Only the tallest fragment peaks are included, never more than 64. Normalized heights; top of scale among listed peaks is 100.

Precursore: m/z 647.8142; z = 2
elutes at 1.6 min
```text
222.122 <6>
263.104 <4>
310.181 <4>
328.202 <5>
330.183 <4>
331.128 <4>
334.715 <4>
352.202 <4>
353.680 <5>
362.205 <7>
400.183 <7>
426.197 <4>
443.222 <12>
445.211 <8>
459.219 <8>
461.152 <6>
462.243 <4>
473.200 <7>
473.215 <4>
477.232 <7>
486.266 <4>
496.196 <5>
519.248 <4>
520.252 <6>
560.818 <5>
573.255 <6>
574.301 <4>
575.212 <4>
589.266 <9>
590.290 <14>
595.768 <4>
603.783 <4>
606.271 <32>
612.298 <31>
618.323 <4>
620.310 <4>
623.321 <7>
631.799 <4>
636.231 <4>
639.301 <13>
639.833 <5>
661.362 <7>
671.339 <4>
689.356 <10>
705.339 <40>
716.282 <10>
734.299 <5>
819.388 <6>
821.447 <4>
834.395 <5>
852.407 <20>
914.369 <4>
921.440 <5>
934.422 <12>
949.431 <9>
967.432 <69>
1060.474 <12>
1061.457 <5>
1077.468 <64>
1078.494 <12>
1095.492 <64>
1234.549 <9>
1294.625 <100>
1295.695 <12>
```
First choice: AKQDFVEDSQK
Reliability: firm
Mods: none | Molecular formula: C55H87N15O21 | Calculated monoisotopic mass: 1293.6201 Da | Precursor neutral mass: 1293.614 Da | Residues the ladder does not order: S9-K11
Peak assignments:
1294.625,parent
967.432,y8
1095.492,y9
705.339,y6
606.271,y5
612.298,y10^2+
852.407,y7
590.290,b5
639.301,parent-NH3^2+
443.222,b4
689.356,b6
949.431,y8-H2O
459.219,y4-H2O
362.205,y3
661.362,a6
477.232,y4
834.395,y7-H2O
328.202,b3
263.104,int(DF)
426.197,b4-NH3
603.783,y10-NH3^2+

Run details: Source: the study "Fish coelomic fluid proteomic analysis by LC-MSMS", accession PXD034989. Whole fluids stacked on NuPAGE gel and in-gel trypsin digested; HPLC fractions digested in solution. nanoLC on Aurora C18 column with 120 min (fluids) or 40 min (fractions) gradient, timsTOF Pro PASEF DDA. Proteins were cut into peptides with trypsin. Acquisition was done on timsTOF Pro.